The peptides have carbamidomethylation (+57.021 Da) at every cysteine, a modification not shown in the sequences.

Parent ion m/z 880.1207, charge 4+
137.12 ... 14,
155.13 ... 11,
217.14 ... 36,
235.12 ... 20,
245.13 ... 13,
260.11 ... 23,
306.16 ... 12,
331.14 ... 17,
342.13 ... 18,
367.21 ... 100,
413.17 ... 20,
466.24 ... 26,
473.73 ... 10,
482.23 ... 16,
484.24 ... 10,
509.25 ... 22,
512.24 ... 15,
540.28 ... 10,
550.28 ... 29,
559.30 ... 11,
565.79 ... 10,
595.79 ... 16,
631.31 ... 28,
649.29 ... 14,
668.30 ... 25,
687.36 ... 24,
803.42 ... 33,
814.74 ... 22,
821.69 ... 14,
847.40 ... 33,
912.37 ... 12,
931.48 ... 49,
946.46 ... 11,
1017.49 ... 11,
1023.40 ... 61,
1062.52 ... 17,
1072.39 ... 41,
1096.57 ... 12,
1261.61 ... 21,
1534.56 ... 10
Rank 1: no reliable match

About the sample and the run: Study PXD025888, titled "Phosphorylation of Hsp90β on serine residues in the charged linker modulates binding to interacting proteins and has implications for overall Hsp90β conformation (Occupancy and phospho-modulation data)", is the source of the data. This one is from Homo sapiens. These spectra were measured on Orbitrap Fusion.